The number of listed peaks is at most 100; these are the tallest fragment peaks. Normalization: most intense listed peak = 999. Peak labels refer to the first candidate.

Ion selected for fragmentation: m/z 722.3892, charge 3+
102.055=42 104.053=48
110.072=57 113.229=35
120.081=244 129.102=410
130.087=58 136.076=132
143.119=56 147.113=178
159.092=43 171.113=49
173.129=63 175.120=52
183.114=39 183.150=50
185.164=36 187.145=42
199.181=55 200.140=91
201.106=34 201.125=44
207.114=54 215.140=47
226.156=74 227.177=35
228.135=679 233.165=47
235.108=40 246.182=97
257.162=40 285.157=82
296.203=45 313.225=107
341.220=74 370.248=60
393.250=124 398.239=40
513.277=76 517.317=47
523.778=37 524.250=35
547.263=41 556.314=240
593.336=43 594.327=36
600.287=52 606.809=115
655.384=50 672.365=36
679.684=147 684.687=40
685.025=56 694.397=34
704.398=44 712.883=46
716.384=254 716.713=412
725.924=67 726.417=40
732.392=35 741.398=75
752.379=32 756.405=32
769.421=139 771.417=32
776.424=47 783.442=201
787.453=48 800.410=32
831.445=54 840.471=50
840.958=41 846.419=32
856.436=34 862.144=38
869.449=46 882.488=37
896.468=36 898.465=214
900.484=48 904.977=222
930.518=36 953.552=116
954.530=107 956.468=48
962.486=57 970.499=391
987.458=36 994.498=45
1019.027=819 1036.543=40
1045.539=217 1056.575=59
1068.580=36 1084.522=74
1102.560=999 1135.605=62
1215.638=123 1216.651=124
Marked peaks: 1019.03 y19^2 | 716.71 parent-NH3^3 | 970.50 y18^2 | 716.38 parent-H2O^3 | 904.98 b16^2 | 783.44 y14^2 | 769.42 b14^2 | 953.55 y9 | 606.81 b11^2 | 513.28 y5 | 741.40 y7 | 226.16 b2 | 725.92 y13^2 | 600.29 b6 | 840.47 y8 | 171.11 y2-H2O | 104.05 immonium M | 712.88 b13^2 | 840.96 y15^2 | 896.47 b16-NH3^2 | 1068.58 y10
Ranked matches: {"KPMGADDRIIDIVLDRAN(-nh3)GL": "moderate"}
Neutral mass: 2164.146 Da

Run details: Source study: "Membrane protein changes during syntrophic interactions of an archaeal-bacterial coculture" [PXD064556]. The study's record names Nitratidesulfovibrio vulgaris str. Hildenborough and Methanococcus maripaludis S2. Sample details: treatment: monoculture; material: whole cells; medium: CCMA medium, anaerobic, 37 °C; time: stationary phase. Digestion protease: trypsin. For these measurements the instrument was Orbitrap Exploris 480 and fragmentation was done by HCD.